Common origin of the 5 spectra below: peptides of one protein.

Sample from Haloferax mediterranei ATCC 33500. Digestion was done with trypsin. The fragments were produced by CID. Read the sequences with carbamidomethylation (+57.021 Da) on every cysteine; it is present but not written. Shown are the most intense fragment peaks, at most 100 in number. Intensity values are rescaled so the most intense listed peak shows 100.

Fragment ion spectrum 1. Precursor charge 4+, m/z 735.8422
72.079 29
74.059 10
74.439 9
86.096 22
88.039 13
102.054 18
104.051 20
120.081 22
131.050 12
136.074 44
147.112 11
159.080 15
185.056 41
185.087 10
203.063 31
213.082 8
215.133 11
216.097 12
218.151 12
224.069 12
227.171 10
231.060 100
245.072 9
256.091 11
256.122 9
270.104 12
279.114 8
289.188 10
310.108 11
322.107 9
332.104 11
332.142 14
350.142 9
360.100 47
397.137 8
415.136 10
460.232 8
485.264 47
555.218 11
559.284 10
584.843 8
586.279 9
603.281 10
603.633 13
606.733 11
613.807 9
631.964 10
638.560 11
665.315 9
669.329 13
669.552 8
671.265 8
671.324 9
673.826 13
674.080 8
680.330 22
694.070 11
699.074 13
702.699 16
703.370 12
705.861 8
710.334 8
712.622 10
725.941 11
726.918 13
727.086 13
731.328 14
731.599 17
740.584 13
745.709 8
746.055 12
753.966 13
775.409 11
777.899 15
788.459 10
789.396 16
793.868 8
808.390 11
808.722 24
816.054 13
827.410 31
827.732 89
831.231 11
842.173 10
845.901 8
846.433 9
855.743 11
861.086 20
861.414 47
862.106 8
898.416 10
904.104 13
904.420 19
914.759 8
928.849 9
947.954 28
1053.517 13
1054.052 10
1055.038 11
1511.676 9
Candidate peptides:
#1 DDETGGMELVSDHPVYPEPHDAIFAAK | secure
Matched peaks: 147.112 y1 | 74.059 y1++ | 218.151 y2 | 289.188 y3 | 485.264 y9++ | 777.899 y14++ | 846.433 y15++ | 631.964 y17+++ | 1053.517 y19++ | 702.699 y19+++ | 745.709 y20+++ | 789.396 y21+++ | 808.390 y22+++ | 827.410 y23+++ | 861.086 y24+++ | 904.104 y25+++ | 231.060 b2 | 360.100 b3 | 671.324 y12-NH3++ | 88.039 a1 | 203.063 a2 | 332.104 a3 | 731.328 p-H2O++++ | 216.097 internal TGG | 72.079 imm(V) | 86.096 imm(L/I) | 102.054 imm(E) | 104.051 imm(M) | 120.081 imm(F) | 136.074 imm(Y) | 808.722 y22+++ 13C | 861.414 y24+++ 13C

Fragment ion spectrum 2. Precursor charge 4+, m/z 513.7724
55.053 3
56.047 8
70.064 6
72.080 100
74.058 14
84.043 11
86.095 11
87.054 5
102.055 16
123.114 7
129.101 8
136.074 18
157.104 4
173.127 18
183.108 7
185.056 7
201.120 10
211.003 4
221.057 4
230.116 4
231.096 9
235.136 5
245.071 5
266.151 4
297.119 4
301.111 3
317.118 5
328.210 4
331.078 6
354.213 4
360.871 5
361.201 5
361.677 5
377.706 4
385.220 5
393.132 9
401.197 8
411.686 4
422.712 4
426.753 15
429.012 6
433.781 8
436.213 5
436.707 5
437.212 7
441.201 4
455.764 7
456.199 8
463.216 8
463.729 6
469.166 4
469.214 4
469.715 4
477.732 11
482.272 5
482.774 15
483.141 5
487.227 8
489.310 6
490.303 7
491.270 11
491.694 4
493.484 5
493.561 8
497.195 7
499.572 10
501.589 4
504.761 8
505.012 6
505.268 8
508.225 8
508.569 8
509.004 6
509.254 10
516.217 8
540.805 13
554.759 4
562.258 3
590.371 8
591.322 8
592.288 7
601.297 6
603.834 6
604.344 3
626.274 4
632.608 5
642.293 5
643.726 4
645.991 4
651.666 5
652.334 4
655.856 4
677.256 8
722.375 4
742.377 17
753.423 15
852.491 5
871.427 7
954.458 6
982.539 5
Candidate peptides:
#1 VERIDEETVEVYTSVKR | secure
Matched peaks: 489.310 y4 | 590.371 y5 | 753.423 y6 | 852.491 y7 | 426.753 y7++ | 491.270 y8++ | 540.805 y9++ | 360.871 y9+++ | 591.322 y10++ | 655.856 y11++ | 651.666 y16+++ | 385.220 b3 | 742.377 b6 | 871.427 b7 | 436.213 b7++ | 482.272 y8-H2O++ | 954.458 b8-H2O | 477.732 b8-H2O++ | 592.288 b10-NH3++ | 201.120 a2 | 72.080 imm(V) | 84.043 imm(E-H2O) | 86.095 imm(L/I) | 102.055 imm(E) | 136.074 imm(Y)

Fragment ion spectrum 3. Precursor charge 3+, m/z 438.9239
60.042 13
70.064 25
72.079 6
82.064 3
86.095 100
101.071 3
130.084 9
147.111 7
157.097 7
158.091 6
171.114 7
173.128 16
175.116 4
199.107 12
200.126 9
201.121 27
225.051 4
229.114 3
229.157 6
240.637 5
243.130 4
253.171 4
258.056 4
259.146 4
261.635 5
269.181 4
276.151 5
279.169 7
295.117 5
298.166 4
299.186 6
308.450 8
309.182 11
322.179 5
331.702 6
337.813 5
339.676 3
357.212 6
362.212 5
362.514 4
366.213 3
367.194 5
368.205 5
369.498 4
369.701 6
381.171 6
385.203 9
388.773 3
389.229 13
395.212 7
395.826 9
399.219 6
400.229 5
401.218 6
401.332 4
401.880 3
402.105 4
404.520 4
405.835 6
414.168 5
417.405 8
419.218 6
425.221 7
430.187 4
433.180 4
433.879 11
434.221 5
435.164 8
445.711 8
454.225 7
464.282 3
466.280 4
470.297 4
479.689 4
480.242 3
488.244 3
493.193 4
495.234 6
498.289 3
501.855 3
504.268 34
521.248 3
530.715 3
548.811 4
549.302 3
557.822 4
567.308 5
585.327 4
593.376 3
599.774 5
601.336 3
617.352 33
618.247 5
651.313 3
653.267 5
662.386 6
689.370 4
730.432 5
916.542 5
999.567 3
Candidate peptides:
#1 LSPTVSIIDIEK | secure
Matched peaks: 147.111 y1 | 276.151 y2 | 504.268 y4 | 617.352 y5 | 309.182 y5++ | 730.432 y6 | 916.542 y8 | 557.822 y10++ | 601.336 y11++ | 201.121 b2 | 399.219 b4 | 498.289 b5 | 585.327 b6 | 130.084 y1-NH3 | 357.212 y6-NH3++ | 400.229 y7-H2O++ | 999.567 y9-H2O | 548.811 y10-H2O++ | 549.302 y10-NH3++ | 567.308 b6-H2O | 173.128 a2 | 470.297 a5 | 171.114 internal PT-CO | 199.107 internal PT | 70.064 imm(P) | 72.079 imm(V) | 86.095 imm(L/I)

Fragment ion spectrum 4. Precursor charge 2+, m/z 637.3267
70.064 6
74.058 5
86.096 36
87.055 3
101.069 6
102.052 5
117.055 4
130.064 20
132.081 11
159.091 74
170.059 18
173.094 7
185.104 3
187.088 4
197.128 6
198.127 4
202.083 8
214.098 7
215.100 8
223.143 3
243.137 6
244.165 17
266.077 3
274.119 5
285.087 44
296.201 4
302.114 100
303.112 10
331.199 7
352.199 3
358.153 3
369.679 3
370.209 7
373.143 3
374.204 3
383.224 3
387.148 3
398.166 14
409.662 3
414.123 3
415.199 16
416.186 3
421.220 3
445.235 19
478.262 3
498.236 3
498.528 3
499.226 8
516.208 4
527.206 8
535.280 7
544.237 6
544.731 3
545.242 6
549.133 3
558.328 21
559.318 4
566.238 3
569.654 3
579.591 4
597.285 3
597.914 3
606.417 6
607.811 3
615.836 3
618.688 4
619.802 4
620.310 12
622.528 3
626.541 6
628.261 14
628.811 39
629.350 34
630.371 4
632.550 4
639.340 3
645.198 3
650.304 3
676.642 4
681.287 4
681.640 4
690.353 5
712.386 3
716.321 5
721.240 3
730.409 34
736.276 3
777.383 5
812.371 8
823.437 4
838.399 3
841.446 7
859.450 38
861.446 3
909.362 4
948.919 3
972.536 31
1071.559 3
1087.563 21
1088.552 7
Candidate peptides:
#1 WDIETAINSPK | secure
Matched peaks: 244.165 y2 | 331.199 y3 | 445.235 y4 | 558.328 y5 | 629.350 y6 | 730.409 y7 | 859.450 y8 | 972.536 y9 | 1087.563 y10 | 302.114 b2 | 415.199 b3 | 544.237 b4 | 716.321 b6 | 712.386 y7-H2O | 841.446 y8-H2O | 421.220 y8-H2O++ | 478.262 y9-NH3++ | 535.280 y10-H2O++ | 274.119 a2 | 628.811 p-NH3++ | 202.083 internal NS | 70.064 imm(P) | 86.096 imm(L/I) | 87.055 imm(N) | 159.091 imm(W)

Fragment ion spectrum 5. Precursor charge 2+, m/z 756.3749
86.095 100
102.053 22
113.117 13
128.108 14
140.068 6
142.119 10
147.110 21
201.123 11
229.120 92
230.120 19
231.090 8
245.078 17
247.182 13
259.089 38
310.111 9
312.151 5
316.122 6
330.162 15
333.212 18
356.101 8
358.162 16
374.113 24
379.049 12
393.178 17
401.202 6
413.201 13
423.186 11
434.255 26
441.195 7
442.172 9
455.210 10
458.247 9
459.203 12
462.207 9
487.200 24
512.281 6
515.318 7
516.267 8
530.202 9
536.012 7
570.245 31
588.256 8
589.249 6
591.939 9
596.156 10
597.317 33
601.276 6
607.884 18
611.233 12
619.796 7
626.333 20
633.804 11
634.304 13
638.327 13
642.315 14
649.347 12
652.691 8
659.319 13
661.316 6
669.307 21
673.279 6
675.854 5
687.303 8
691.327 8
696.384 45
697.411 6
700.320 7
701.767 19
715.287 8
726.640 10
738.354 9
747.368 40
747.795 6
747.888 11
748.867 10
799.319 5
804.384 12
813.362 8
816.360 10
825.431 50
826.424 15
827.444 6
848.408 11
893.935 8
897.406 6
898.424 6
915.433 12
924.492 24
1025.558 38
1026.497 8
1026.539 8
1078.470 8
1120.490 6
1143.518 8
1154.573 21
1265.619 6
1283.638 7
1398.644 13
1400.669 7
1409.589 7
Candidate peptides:
#1 IDEETVEVYTSVK | secure
Matched peaks: 333.212 y3 | 434.255 y4 | 597.317 y5 | 696.384 y6 | 825.431 y7 | 924.492 y8 | 1025.558 y9 | 1154.573 y10 | 1283.638 y11 | 642.315 y11++ | 1398.644 y12 | 229.120 b2 | 358.162 b3 | 487.200 b4 | 588.256 b5 | 816.360 b7 | 915.433 b8 | 1265.619 y11-H2O | 633.804 y11-NH3++ | 691.327 y12-NH3++ | 570.245 b5-H2O | 669.307 b6-H2O | 897.406 b8-H2O | 201.123 a2 | 330.162 a3 | 459.203 a4 | 747.368 p-H2O++ | 245.078 internal DE | 259.089 internal EE | 86.095 imm(L/I) | 634.304 y11-NH3++ 13C

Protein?
Nitrous-oxide reductase (nosZ, I3R9L6).

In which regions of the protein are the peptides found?
LSPTVSIIDIEK (381-392), WDIETAINSPK (437-447), DDETGGMELVSDHPVYPEPHDAIFAAK (513-539), VERIDEETVEVYTSVKR (567-583), IDEETVEVYTSVK (570-582).

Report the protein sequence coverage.
The peptides cover 67 of the 670 residues, i.e. 10%.